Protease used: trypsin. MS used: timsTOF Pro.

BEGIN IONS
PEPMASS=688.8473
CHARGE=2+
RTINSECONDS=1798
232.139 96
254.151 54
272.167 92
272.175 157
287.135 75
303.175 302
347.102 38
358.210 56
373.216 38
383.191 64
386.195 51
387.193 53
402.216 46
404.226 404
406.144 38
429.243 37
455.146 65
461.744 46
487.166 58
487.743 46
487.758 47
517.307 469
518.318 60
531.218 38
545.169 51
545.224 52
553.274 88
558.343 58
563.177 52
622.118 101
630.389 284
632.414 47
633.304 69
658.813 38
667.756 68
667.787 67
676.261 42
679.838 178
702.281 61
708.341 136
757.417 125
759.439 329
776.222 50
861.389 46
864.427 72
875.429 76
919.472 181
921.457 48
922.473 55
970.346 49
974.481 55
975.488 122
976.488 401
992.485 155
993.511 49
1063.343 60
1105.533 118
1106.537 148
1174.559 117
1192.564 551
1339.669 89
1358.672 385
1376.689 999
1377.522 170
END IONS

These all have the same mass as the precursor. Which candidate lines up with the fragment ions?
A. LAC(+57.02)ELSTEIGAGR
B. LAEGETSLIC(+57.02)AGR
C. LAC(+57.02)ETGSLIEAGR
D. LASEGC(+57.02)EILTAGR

D; LASEGC(+57.02)EILTAGR.

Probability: 99%
Assignments:
232.14 y_2 +GR
303.18 y_3 +A
404.23 y_4 +T
517.31 y_5 +L
630.39 y_6 +I
759.44 y_7 +E
919.47 y_8 +C(+57.02)
976.49 y_9 +G
1105.53 y_10 +E
553.27 y_10²⁺
1192.56 y_11 +S
387.19 y_4-NH3
1174.56 y_11-H2O
254.15 b_3-H2O
383.19 b_4-H2O
679.84 precursor-H2O²⁺
1376.69 precursor
347.10 internal EGC(+57.02)
1106.54 y_10 iso1